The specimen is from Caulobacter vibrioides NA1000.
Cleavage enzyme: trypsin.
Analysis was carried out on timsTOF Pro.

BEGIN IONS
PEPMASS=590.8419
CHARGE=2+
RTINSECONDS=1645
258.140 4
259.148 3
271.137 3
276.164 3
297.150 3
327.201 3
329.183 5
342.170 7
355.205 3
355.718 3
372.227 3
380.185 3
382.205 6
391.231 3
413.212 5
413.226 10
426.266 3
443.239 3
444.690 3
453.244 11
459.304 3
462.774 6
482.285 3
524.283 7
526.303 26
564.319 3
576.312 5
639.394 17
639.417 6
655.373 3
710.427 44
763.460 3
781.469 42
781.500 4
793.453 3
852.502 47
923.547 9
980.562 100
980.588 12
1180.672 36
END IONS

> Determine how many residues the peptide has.
12 amino acid residues.

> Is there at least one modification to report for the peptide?
Modifications to report: none.

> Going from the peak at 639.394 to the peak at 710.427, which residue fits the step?
The gap amounts to 71.033; the matching residue is alanine (A) at residue mass 71.037.

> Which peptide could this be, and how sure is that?
TVGAAAALLHTR
Confidence in the match: 0.99

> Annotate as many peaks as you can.
980.562 -> y10, 852.502 -> y8, 710.427 -> y6, 781.469 -> y7, 1180.672 -> prec, 526.303 -> y4, 639.394 -> y5, 453.244 -> b6-H2O, 413.226 -> y3, 923.547 -> y9, 524.283 -> b7-H2O, 382.205 -> b5-H2O, 329.183 -> b4, 355.718 -> y6++, 391.231 -> y7++, 271.137 -> int. GAAA, 327.201 -> int. AAAL, 763.460 -> y7-H2O, 276.164 -> y2, 655.373 -> b8